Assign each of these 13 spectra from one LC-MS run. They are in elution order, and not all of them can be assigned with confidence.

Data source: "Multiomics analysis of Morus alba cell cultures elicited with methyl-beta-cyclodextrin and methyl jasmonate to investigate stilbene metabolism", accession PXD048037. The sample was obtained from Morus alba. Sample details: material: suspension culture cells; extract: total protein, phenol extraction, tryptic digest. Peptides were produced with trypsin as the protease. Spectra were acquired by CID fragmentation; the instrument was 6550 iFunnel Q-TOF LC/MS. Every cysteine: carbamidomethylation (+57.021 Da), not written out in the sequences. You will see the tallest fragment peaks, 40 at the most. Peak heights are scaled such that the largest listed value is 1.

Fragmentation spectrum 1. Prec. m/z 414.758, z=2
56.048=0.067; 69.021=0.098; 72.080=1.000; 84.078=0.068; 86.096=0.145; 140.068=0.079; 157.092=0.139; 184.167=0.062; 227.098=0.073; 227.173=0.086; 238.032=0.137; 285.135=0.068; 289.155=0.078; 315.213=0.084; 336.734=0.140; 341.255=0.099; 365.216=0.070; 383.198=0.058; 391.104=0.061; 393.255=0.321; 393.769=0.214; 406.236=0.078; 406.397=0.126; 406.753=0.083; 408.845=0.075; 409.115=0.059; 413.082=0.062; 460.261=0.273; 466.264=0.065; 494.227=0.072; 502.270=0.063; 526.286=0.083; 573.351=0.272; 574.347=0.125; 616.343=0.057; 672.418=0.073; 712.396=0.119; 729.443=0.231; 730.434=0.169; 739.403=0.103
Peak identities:
m/z 72.080: imm(V)
m/z 86.096: imm(L/I)
m/z 365.216: y6(2+)
m/z 406.236: p-NH3(2+)
m/z 460.261: y3
m/z 573.351: y4
m/z 672.418: y5
m/z 729.443: y6
Best candidate: VGVIK[Carbamyl]NR 85%; else anything else 15%
Matched intensity: 40%; Residues whose order the peaks leave open: K5-R7

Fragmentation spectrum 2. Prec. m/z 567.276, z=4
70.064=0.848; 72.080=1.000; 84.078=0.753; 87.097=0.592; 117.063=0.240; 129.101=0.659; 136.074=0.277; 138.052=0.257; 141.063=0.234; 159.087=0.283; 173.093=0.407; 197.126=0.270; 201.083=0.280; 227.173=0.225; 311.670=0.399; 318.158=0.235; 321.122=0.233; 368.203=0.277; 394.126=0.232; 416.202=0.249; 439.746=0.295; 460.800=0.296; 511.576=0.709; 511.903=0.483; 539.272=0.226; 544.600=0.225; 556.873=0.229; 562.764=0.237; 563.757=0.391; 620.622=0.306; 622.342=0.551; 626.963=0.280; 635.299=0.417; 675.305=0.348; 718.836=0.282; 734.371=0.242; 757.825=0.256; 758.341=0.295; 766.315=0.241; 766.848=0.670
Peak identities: none
Best candidate: no peptide assigned

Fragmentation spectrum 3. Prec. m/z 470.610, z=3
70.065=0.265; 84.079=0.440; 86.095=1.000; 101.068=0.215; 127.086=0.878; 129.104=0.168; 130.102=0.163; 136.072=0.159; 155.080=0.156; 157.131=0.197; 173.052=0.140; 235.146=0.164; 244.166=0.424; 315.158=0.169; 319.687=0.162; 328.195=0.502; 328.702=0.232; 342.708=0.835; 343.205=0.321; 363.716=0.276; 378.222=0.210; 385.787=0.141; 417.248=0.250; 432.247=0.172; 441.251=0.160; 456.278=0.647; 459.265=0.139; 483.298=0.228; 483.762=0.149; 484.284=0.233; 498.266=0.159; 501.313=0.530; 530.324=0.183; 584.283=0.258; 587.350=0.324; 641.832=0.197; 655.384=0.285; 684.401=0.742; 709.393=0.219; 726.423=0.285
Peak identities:
m/z 70.065: imm(P)
m/z 86.095: imm(L/I)
m/z 127.086: internal-PG-CO
m/z 155.080: internal-PG
m/z 319.687: b5-NH3(2+)
m/z 328.195: b5(2+)
m/z 342.708: y6(2+)
m/z 363.716: b6(2+)
m/z 378.222: y7(2+)
m/z 417.248: y3
m/z 484.284: b4
m/z 530.324: y4
m/z 587.350: y5
m/z 655.384: b5
m/z 684.401: y6
m/z 709.393: b6-NH3
m/z 726.423: b6
Best candidate: RVEVK[Carbamyl]APGIIER 90%
Matched intensity: 55%; Residues whose order the peaks leave open: R1-V4, I10-R12

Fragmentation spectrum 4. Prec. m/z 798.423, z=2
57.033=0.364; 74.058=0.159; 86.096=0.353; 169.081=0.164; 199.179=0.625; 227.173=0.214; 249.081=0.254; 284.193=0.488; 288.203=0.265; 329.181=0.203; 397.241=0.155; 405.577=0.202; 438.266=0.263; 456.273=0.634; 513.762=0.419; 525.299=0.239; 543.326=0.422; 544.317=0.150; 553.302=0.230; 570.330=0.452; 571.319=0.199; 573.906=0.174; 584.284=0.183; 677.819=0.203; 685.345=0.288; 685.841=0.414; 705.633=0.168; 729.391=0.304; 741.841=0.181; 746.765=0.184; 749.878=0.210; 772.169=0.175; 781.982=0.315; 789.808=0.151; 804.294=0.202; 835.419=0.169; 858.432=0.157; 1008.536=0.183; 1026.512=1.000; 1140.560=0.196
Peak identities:
m/z 86.096: imm(L/I)
m/z 199.179: a2
m/z 227.173: b2
m/z 284.193: b3
m/z 288.203: y2
m/z 438.266: b5-H2O
m/z 456.273: b5
m/z 513.762: y10(2+)
m/z 543.326: y5
m/z 553.302: b6-NH3
m/z 570.330: b6
m/z 685.345: y14(2+)
m/z 685.841: y14(2+)+i
m/z 729.391: y7
m/z 858.432: y8
m/z 1026.512: y10
m/z 1140.560: y11
Best candidate: IIGATNPAES[Formyl]APGTIR 80%; else anything else 20%

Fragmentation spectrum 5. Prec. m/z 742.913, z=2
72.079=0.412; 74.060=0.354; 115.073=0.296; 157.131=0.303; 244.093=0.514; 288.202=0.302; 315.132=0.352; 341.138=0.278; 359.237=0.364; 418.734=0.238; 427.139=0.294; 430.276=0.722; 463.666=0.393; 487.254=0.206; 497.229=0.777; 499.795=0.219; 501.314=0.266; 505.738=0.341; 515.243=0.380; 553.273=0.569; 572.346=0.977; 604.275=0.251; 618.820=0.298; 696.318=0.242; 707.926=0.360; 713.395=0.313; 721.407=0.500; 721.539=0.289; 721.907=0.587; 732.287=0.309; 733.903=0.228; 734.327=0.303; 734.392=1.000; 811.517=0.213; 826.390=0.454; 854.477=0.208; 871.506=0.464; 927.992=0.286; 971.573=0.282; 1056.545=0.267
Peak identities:
m/z 72.079: imm(V)
m/z 74.060: imm(T)
m/z 288.202: y2
m/z 359.237: y3
m/z 430.276: y4
m/z 497.229: b5-H2O
m/z 501.314: y5
m/z 515.243: b5
m/z 572.346: y6
m/z 733.903: p-H2O(2+)
m/z 734.392: p-NH3(2+)
m/z 854.477: y8-NH3
m/z 871.506: y8
Best candidate: VTNEAVQK[Carbamyl]AAAALR 90%
Matched intensity: 42%; Residues whose order the peaks leave open: V1-A5, Q7-K8, L13-R14

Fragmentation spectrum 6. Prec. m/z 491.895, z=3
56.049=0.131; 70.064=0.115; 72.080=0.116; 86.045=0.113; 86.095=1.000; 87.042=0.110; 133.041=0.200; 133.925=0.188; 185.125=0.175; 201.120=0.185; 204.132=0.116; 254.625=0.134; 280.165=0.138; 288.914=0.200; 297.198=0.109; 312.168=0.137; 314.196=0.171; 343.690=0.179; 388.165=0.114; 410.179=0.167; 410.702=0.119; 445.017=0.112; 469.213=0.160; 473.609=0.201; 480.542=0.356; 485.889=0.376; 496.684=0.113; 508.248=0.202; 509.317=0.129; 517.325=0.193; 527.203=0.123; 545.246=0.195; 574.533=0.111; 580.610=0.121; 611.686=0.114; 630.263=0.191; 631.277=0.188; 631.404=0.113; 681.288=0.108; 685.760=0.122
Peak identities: none
Best candidate: unknown

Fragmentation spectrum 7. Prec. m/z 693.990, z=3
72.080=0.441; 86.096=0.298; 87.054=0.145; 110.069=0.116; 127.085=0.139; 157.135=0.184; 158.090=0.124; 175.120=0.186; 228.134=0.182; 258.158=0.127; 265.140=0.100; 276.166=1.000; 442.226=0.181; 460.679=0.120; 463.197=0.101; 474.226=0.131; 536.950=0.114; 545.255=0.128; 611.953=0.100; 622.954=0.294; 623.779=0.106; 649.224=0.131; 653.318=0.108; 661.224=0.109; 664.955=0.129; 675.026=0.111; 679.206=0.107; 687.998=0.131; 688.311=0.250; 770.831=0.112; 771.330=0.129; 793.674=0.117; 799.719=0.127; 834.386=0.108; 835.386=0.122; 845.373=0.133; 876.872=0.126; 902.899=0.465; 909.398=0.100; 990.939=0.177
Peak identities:
m/z 72.080: imm(V)
m/z 86.096: imm(L/I)
m/z 87.054: imm(N)
m/z 158.090: y1-NH3
m/z 175.120: y1
m/z 228.134: internal-LN
m/z 258.158: y2-H2O
m/z 276.166: y2
m/z 442.226: b4
m/z 687.998: p-H2O(3+)
m/z 688.311: p-NH3(3+)
m/z 834.386: y7
m/z 876.872: y15(2+)
m/z 990.939: y17(2+)
Best candidate: VDLNVPLDDNLNITDDTR, carrying a calcium ion in place of two protons (+37.947 Da) at an undetermined site 40%; else anything else 60%

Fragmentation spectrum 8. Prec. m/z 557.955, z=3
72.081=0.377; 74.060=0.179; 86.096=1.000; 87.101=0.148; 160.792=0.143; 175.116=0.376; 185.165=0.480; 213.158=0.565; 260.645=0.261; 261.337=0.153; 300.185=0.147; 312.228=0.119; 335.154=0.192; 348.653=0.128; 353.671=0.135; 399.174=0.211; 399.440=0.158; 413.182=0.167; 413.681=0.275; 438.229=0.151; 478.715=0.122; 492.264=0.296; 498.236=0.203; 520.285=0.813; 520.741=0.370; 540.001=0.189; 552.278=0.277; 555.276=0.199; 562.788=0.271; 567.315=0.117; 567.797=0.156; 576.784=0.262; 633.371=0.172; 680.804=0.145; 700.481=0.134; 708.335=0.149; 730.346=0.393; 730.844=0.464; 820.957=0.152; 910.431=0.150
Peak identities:
m/z 72.081: imm(V)
m/z 74.060: imm(T)
m/z 86.096: imm(L/I)
m/z 175.116: y1
m/z 185.165: a2
m/z 213.158: b2
m/z 260.645: y4(2+)
m/z 312.228: b3
m/z 520.285: y4
m/z 552.278: p-NH3(3+)
m/z 633.371: y5
m/z 680.804: y11(2+)
m/z 730.346: y12(2+)
m/z 730.844: y12(2+)+i
Best candidate: VLVVCSELTIPTFR + a calcium ion in place of two protons (+37.947 Da) (site open) 40%; else anything else 60%

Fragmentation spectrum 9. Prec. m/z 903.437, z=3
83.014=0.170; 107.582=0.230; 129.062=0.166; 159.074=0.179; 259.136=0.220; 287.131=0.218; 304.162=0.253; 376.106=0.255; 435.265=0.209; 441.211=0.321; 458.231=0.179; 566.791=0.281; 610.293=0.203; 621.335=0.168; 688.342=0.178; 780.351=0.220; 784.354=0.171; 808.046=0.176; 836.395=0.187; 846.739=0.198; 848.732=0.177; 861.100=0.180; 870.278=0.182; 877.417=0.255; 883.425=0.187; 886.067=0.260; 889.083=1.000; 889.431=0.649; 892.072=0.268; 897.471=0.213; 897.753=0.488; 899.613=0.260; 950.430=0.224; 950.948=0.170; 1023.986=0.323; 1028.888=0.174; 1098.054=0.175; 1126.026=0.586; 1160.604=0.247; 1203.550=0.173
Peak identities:
m/z 287.131: b4
m/z 435.265: y3
m/z 441.211: b5-NH3
m/z 458.231: b5
m/z 566.791: y9(2+)
m/z 610.293: y10(2+)
m/z 621.335: y5
m/z 780.351: b15-NH3(2+)
m/z 836.395: y14(2+)
m/z 877.417: y15-NH3(2+)
m/z 897.753: p-NH3(3+)
m/z 950.430: y16(2+)
m/z 1023.986: y17(2+)
m/z 1126.026: y19(2+)
Best candidate: GASAK[Carbamyl]GFFEVTHDVSHLTCADFLR 40%; else anything else 60%

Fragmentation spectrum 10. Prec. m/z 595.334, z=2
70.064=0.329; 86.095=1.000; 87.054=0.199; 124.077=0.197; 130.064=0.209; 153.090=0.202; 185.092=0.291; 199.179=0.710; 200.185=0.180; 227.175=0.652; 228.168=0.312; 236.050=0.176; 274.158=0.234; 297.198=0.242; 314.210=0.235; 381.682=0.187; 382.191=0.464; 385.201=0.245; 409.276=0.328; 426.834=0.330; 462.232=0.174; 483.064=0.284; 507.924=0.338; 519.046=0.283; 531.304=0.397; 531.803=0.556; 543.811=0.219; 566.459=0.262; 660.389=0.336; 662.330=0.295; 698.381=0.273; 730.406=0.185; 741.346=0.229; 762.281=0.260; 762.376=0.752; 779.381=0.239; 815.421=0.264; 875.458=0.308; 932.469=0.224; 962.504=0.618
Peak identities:
m/z 70.064: imm(P)
m/z 86.095: imm(L/I)
m/z 199.179: a2
m/z 227.175: b2
m/z 314.210: b3
m/z 409.276: b4-H2O
m/z 762.376: y6
m/z 875.458: y7
m/z 962.504: y8
Best candidate: LLSLPDFLDR isolated at M+1 40%; else anything else 60%

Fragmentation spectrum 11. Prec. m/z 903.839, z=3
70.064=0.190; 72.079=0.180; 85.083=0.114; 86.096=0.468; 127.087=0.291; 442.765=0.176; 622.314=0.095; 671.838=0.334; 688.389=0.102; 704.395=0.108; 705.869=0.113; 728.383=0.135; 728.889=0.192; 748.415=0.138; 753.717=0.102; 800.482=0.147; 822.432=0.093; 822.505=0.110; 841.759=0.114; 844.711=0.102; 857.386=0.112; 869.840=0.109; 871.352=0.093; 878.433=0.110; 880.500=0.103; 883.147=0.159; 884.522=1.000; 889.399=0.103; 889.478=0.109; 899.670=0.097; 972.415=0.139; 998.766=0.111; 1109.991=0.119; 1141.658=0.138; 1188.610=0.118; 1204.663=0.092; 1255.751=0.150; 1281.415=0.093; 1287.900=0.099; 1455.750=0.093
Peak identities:
m/z 70.064: imm(P)
m/z 72.079: imm(V)
m/z 86.096: imm(L/I)
m/z 442.765: y8(2+)
m/z 671.838: b11(2+)
m/z 688.389: y6
m/z 728.383: b12(2+)
m/z 728.889: b12(2+)+i
m/z 884.522: y8
m/z 1141.658: y11
m/z 1204.663: y21(2+)
m/z 1455.750: b12
Best candidate: SLTYLDLNHNK[Carbamyl]IIGSLPVGLTELR 25%; else anything else 75%

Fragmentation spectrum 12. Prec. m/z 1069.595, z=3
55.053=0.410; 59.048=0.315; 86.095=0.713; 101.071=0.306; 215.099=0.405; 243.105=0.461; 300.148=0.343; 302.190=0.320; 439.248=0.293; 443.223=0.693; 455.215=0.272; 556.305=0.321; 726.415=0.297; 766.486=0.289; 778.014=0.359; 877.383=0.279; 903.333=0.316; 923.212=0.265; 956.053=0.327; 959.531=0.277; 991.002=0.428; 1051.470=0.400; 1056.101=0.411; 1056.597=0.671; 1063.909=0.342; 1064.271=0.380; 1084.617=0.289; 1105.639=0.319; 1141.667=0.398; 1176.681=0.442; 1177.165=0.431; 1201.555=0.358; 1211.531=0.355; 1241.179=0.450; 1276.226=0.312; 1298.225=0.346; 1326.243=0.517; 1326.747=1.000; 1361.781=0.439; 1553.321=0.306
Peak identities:
m/z 86.095: imm(L/I)
m/z 101.071: imm(Q)
m/z 443.223: b4
m/z 556.305: b5
m/z 726.415: b7
m/z 766.486: y8
m/z 956.053: y18(2+)
m/z 1056.101: y20(2+)
m/z 1056.597: y20(2+)+i
m/z 1063.909: p-NH3(3+)
m/z 1105.639: y21(2+)
m/z 1176.681: y23(2+)
m/z 1241.179: y24(2+)
m/z 1326.243: y26(2+)
m/z 1326.747: y26(2+)+i
Best candidate: LSNQLGLEAAVEATAEFLNK[Carbamyl]AVKPVLVGGPK 20%; else LSNQLGLEAAVEATAEFLNKAVKPVLVGGPK[Carbamyl] 10%; else LSNQLGLEAAVEATAEFLNKAVK[Carbamyl]PVLVGGPK 5%; else anything else 65%
Too few site-determining ions to place the modification firmly.

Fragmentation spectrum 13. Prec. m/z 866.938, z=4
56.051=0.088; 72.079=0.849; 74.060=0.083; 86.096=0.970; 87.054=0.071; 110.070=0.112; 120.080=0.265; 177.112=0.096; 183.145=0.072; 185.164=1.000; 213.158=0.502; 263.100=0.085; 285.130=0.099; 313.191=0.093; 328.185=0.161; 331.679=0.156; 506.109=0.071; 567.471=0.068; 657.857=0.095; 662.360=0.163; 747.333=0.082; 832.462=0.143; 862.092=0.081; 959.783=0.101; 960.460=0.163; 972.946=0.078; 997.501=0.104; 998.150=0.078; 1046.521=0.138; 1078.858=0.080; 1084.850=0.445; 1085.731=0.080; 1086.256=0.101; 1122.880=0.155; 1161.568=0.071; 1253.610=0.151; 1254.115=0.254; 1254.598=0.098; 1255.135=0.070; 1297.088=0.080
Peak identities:
m/z 72.079: imm(V)
m/z 74.060: imm(T)
m/z 86.096: imm(L/I)
m/z 87.054: imm(N)
m/z 110.070: imm(H)
m/z 120.080: imm(F)
m/z 185.164: a2
m/z 213.158: b2
m/z 263.100: internal-DF
m/z 328.185: b3
m/z 331.679: y5(2+)
m/z 662.360: y5
m/z 832.462: y7
m/z 959.783: y24(3+)
m/z 997.501: y25(3+)
m/z 1046.521: y26(3+)
m/z 1084.850: y27(3+)
m/z 1253.610: y21(2+)
m/z 1254.115: y21(2+)+i
m/z 1254.598: b11-H2O
Best candidate: VLDFLSFHPESMLTFAWLFDDVGIPINYR + a sodium ion in place of a proton (+21.982 Da) (site open) 40%; else anything else 60%